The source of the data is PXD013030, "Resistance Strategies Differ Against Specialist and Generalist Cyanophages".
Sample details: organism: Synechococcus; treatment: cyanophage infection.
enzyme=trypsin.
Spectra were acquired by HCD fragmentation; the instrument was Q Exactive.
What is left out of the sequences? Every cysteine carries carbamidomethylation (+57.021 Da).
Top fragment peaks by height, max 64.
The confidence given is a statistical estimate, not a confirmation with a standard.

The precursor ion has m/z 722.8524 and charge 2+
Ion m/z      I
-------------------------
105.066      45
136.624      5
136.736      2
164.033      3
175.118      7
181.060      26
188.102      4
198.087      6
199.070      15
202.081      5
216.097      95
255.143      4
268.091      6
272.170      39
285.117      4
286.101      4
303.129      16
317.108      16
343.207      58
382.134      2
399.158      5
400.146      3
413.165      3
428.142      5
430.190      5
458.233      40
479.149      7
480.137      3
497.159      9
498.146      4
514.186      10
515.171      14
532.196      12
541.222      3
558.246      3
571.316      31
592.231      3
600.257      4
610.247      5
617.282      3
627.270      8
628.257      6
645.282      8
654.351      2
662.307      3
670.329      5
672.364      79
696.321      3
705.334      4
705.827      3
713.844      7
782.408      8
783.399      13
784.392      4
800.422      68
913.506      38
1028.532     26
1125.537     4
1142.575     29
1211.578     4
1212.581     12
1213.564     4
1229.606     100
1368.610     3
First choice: SQSNDLQTLDAPR
Probability correct: 99%
Modified residues: none
Precursor mass error: -3.6 ppm
Bond coverage: 11 of 12
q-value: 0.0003
Neutral mass: 1443.690 Da
Order not shown by the fragments: S1-Q2
Identified fragments: 175.118 (y1) | 188.102 (a2) | 198.087 (b2-H2O) | 199.070 (b2-NH3) | 202.081 (SN internal) | 216.097 (b2) | 255.143 (y2-NH3) | 272.170 (y2) | 285.117 (b3-H2O) | 286.101 (b3-NH3) | 303.129 (b3) | 317.108 (SND internal) | 343.207 (y3) | 399.158 (b4-H2O) | 400.146 (b4-NH3) | 430.190 (SNDL internal) | 458.233 (y4) | 514.186 (b5-H2O) | 515.171 (b5-NH3) | 532.196 (b5) | 571.316 (y5) | 617.282 (a6) | 627.270 (b6-H2O) | 628.257 (b6-NH3) | 645.282 (b6) | 654.351 (y6-H2O) | 670.329 (y12-H2O^2+) | 672.364 (y6) | 713.844 (parent-H2O^2+) | 782.408 (y7-H2O) | 783.399 (y7-NH3) | 800.422 (y7) | 913.506 (y8) | 1028.532 (y9) | 1142.575 (y10) | 1212.581 (y11-NH3) | 1229.606 (y11)